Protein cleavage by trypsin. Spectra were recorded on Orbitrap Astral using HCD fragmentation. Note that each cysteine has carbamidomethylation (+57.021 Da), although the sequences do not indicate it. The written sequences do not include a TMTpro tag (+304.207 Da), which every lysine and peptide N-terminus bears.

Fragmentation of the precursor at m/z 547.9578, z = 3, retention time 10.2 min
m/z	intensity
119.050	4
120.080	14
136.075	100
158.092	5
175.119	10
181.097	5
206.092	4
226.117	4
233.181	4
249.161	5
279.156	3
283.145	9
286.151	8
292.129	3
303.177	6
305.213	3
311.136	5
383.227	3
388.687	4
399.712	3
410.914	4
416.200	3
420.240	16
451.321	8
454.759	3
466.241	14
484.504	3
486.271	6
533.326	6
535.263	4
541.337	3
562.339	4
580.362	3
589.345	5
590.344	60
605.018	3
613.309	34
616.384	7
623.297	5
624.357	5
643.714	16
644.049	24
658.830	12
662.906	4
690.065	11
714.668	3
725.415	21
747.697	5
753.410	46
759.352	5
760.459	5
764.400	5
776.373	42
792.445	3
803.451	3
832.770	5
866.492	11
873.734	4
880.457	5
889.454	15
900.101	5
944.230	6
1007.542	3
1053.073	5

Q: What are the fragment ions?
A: 175.119 y1; 303.177 y2; 466.241 y3; 613.309 y4; 776.373 y5; 388.687 y5++; 889.454 y6; 420.240 b1; 533.326 b2; 590.344 b3; 753.410 b4; 866.492 b5; 158.092 y1-NH3; 286.151 y2-NH3; 759.352 y5-NH3; 725.415 a4; 283.145 int YF-CO; 292.129 int YQ; 311.136 int YF; 120.080 immonium F; 136.075 immonium Y; 305.213 whole tag

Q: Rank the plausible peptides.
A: DLGYIYFYQR
Posterior probability: 99%
Other contenders: n/a

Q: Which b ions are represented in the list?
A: b1, b2, b3, b4 and b5.